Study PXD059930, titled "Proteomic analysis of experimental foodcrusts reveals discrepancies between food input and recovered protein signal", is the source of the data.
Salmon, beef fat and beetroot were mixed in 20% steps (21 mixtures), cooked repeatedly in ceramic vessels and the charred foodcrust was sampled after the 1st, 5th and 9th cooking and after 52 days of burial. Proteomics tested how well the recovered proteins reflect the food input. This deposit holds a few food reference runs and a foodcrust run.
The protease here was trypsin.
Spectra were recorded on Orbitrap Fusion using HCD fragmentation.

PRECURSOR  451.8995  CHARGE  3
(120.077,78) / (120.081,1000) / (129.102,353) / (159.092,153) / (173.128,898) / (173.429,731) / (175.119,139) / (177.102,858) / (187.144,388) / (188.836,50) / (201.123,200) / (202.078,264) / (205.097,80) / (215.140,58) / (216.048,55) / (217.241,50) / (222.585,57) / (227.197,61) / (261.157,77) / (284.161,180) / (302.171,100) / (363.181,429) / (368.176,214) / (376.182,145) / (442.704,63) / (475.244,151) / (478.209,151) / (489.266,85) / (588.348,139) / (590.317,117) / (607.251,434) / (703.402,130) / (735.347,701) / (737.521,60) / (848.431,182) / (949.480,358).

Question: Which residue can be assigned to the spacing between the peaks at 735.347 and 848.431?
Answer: The gap comes to 113.084. The residue that fits is leucine or isoleucine (L/I), residue mass 113.084.

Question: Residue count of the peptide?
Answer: Number of residues: 12.

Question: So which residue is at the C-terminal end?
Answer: Arginine [R].

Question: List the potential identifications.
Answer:
  GFSITIKEDGMR [99%]

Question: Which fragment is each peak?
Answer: 120.081 is F immonium | 173.128 is int SI-28 | 177.102 is a2 | 735.347 is y6 | 607.251 is y5 | 363.181 is y3 | 187.144 is int IT-28 | 949.480 is y8 | 368.176 is y6(2+) | 201.123 is int SI | 848.431 is y7 | 284.161 is int SIT-18 | 478.209 is y4 | 475.244 is y8(2+) | 175.119 is y1 | 302.171 is int SIT | 205.097 is b2 | 215.140 is int IT